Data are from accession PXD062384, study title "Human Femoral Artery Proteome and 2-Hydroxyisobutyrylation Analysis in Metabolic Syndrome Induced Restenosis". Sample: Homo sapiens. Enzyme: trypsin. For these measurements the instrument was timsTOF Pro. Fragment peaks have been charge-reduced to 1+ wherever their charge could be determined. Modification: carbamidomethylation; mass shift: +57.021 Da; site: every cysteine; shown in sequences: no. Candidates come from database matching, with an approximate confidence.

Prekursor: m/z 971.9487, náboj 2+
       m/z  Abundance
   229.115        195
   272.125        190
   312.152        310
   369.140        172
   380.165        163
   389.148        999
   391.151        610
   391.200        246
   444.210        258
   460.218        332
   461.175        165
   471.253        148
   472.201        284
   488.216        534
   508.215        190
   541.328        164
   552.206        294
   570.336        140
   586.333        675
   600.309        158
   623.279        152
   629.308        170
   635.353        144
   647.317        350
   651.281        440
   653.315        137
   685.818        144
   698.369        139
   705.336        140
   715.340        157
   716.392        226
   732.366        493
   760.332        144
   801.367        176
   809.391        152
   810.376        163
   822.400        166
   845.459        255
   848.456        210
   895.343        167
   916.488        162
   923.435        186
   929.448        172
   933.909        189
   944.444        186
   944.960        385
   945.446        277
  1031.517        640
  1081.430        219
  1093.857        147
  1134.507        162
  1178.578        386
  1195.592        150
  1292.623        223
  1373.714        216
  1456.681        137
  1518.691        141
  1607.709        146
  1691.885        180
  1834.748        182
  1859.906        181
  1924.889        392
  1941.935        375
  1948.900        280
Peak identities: 389.148 is b3, 444.210 is NSEI internal, 488.216 is b4, 600.309 is y5-18, 651.281 is b5, 715.340 is y6-17, 732.366 is y6, 845.459 is y7, 916.488 is y8, 1031.517 is y9, 1081.430 is b9-17, 1178.578 is y10, 1292.623 is y11
Possible peptides:
#1 MQEVYNFN(+0.98)AINNSEIR	high, 99%
Chemical formula: C83H127N23O29S | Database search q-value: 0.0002 | From protein: Leukotriene A-4 hydrolase (LTA4H, P09960) | Taxon: Homo sapiens